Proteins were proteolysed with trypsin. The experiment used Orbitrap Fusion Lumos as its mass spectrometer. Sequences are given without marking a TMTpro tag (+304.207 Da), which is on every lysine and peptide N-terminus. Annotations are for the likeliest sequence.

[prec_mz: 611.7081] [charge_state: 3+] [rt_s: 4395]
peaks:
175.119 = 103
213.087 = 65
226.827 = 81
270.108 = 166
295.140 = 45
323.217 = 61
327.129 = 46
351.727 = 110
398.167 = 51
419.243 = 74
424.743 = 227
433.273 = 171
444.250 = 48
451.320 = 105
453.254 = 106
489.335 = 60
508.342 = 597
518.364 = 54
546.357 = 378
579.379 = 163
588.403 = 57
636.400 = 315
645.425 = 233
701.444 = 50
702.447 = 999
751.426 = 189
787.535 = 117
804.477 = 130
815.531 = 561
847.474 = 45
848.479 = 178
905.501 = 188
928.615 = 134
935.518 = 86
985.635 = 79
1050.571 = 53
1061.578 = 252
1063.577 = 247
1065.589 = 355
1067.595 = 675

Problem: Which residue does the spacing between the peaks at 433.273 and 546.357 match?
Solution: The spacing of 113.084 matches leucine or isoleucine (L/I), whose residue mass is 113.084.

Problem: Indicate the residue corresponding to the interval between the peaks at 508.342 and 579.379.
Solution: The match is alanine (A): gap 71.037, residue mass 71.037.

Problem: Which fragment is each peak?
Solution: int PN[Deamidated] at 213.087, int GPN[Deamidated] at 270.108, int GPN[Deamidated]G at 327.129, int PN[Deamidated]GAG at 398.167, y6 2+ at 424.743, b2 at 433.273, y1 at 451.320, y7 2+ at 453.254, y2 at 508.342, a3 at 518.364, b3 at 546.357, y3 at 579.379, y4 at 636.400, b4 at 645.425, b5 at 702.447, y5 at 751.426, a6 at 787.535, b6 at 815.531, y6 at 848.479, y7 at 905.501, b7 at 928.615, b8 at 985.635

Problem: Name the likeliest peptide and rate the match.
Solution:
- GAIVGIIGPN[Deamidated]GAGK	99%

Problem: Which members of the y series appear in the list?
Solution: y1, y2, y3, y4, y5, y6 and y7.